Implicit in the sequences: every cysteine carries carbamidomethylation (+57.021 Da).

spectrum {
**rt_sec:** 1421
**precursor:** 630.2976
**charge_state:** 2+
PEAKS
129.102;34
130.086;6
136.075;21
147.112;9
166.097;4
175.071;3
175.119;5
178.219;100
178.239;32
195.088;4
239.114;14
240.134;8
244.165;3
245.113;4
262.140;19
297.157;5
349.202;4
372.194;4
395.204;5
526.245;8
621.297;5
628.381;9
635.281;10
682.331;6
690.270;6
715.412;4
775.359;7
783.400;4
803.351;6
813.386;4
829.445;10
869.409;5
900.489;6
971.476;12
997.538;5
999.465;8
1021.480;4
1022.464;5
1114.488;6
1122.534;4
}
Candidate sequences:
1. HTGVMVGMGQKD [0.99]
PTMs: none; Chemical formula: C51H86N16O17S2; Backbone bonds with an ion: 7 of 11; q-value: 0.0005; Neutral mass: 1258.581 Da; Peptide ends: one end was not made by the enzyme; Order taken from the database: G3-V4, M8-Q10, K11-D12
Ions assigned: 239.114 -> b2+; 245.113 -> y2-NH3+; 262.140 -> y2+; 395.204 -> b4+; 526.245 -> b5+; 621.297 -> precursor-H2O++; 635.281 -> y6+; 682.331 -> b7+; 1021.480 -> y10+; 1122.534 -> y11+

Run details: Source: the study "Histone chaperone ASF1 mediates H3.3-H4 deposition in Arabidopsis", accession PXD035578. The sample was sourced from Arabidopsis thaliana. Enzymatic digestion was performed using trypsin. Frag. method: HCD.